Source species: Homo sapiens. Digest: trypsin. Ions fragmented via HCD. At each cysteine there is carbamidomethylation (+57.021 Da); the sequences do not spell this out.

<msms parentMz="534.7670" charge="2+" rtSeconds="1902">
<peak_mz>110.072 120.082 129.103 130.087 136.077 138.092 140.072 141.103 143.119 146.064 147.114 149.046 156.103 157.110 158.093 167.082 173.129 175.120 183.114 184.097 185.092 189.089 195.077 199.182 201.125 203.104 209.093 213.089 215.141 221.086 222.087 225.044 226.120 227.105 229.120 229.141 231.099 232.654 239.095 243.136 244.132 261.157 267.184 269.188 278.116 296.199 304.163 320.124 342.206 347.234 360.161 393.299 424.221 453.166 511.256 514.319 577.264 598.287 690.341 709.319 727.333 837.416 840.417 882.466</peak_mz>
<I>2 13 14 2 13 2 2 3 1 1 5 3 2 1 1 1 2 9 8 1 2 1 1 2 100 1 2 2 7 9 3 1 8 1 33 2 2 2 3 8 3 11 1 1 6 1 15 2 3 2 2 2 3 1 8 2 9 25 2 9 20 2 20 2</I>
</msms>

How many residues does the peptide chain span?
9 residues.

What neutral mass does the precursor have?
Evaluating 2 × (m/z − 1.00728) gives 1067.519 Da.

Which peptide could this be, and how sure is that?
1. DLLQ[Deamidated]SSYNK (prob. 0.99)

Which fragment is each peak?
y1-H2O at 129.103; y1-NH3 at 130.087; Y immonium at 136.077; y1 at 147.114; a2 at 201.125; int. LQ[Deamidated]-CO at 215.141; b2 at 229.120; int. LQ[Deamidated] at 243.136; y2-NH3 at 244.132; y2 at 261.157; int. YN at 278.116; b3 at 342.206; y3 at 424.221; y4 at 511.256; y5 at 598.287; y6-H2O at 709.319; y6 at 727.333; y7 at 840.417

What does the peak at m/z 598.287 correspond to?
m/z 598.287 is identified as y5, representing the last 5 residues (SSYNK), charge 1+.